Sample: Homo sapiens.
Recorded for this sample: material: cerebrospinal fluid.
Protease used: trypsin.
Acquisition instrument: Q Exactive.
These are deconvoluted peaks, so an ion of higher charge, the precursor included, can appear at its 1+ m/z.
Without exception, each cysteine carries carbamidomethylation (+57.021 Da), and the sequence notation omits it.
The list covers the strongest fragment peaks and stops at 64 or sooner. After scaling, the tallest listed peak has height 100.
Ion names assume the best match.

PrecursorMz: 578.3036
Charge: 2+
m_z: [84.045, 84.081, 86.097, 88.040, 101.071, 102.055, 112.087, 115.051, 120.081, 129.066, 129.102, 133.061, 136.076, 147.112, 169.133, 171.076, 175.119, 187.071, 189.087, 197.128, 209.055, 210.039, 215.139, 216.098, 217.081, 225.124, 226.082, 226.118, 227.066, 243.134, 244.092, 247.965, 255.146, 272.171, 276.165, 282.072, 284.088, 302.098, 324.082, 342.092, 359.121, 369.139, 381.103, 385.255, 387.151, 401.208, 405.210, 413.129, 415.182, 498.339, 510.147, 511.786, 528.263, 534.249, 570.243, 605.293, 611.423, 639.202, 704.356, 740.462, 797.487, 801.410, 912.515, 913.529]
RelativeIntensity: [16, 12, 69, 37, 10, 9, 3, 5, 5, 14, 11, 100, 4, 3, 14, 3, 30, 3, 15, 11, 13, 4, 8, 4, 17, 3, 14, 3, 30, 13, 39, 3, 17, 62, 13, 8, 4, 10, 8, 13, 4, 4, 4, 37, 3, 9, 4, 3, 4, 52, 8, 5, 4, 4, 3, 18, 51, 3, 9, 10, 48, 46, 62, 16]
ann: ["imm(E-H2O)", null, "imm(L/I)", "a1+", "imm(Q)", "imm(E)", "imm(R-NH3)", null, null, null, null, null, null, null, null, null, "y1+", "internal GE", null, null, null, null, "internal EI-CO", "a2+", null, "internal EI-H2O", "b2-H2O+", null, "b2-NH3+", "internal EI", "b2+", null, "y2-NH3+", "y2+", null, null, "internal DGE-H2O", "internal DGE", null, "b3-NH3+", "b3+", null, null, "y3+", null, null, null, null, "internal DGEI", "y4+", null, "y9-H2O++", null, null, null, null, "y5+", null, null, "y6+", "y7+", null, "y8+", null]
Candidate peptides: {"DQDGEILLPR": "secure"}
Mass error: -0.4 ppm | Bonds covered: 8 of 9 | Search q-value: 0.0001 | From protein: Dickkopf-related protein 3 (DKK3, Q9UBP4) | Location: 293-302 | Species: Homo sapiens | Order not fixed by the main ion series: D1-Q2